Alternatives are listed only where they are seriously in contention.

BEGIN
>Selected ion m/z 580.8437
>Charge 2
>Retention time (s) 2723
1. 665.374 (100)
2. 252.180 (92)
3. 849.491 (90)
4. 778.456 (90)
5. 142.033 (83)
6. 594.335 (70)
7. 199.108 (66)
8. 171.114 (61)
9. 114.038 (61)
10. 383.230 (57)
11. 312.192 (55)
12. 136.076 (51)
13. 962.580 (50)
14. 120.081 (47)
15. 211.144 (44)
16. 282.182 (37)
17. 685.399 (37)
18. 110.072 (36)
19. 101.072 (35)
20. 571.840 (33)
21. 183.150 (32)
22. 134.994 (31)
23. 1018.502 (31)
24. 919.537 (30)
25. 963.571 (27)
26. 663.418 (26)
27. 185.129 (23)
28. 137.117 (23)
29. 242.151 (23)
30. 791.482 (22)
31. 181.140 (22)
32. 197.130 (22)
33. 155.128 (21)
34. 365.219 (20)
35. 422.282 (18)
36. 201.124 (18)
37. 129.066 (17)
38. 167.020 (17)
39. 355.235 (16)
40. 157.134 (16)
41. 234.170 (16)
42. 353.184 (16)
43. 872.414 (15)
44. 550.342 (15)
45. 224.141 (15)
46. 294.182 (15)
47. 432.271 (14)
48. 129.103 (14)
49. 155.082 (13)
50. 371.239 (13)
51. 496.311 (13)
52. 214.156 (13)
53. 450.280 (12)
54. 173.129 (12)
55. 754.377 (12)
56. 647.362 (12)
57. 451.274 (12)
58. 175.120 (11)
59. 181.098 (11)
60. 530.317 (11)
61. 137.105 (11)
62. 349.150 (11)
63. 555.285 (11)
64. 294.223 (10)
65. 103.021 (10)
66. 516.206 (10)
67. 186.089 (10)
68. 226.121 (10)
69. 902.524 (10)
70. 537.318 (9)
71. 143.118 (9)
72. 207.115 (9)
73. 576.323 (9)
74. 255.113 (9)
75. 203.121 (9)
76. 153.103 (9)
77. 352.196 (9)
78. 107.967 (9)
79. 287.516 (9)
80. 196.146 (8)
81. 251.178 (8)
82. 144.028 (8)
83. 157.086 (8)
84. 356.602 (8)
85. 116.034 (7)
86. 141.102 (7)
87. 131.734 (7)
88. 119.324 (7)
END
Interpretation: TPLALAGSPTPK[Label:13C(6)15N(2)]
Reliability: 0.99
Modified residues: a heavy SILAC label on K12; Molecular formula: C46[13C]6H89N11[15N]2O16; Monoisotopic mass: 1159.6692 Da; Precursor mass error: +3.1 ppm; Intensity explained: 55%; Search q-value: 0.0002; Species: Homo sapiens; Residues the ladder does not order: P9-T10
Ion assignments: {"y7": 665.374, "y2": 252.180, "y9": 849.491, "y8": 778.456, "y6": 594.335, "b2": 199.108, "a2": 171.114, "b4": 383.230, "b3": 312.192, "y10": 962.580, "int(PL)": 211.144, "int(PLA)": 282.182, "int(AG-CO)": 101.072, "prec-H2O++": 571.840, "int(PL-CO)": 183.150, "int(LA)": 185.129, "y1-H2O": 137.117, "int(LAG)": 242.151, "y1": 155.128, "b4-H2O": 365.219, "int(AG)": 129.066, "a4": 355.235, "int(LA-CO)": 157.134, "y2-H2O": 234.170, "b3-H2O": 294.182, "y4-H2O": 432.271, "b5": 496.311, "y4": 450.280, "y7-H2O": 647.362, "b2-H2O": 181.098, "y11++": 530.317, "y5": 537.318, "y6-H2O": 576.323}

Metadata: organism=Homo sapiens. Sample conditions: strain: SNU-16; material: cells; health: stomach cancer; fraction: fraction 6. The protease here was trypsin. Fragment spectra were generated by HCD and measured on Q Exactive.